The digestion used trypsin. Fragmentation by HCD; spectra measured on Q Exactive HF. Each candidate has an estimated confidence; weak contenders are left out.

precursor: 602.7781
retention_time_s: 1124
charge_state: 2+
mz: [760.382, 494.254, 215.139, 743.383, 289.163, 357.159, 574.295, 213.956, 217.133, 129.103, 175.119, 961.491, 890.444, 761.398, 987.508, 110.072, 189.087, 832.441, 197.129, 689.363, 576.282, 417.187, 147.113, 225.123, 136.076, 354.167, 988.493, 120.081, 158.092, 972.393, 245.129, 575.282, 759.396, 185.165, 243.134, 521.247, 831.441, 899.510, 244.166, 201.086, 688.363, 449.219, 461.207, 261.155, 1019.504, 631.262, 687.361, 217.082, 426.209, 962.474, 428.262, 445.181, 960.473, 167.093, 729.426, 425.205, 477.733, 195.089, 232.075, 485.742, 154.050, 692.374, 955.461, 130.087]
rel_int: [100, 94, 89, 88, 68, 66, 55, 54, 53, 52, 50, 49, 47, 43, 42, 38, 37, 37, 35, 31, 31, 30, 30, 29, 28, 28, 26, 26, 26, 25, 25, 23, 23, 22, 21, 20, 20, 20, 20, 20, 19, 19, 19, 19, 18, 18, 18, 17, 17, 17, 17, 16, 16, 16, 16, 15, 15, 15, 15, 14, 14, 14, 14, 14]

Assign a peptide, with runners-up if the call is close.
1. YSGHWLGDNR 99%

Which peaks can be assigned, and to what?
y(1) +R (175.12) | y(2) +N (289.16) | y(4) +GD (461.21) | y(5) +L (574.30) | y(6) +W (760.38) | y(7)++ +H (449.22) | y(8)++ +G (477.73) | y(9)++ +S (521.25) | b(4) (445.18) | b(5) +W (631.26) | y(1)-NH3 (158.09) | a(4) (417.19) | internal GHWL (494.25) | imm. H (110.07) | imm. Y (136.08)

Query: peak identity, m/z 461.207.
m/z: 461.207 | Ion: y(4) | Description: the last 4 residues (GDNR), charge 1+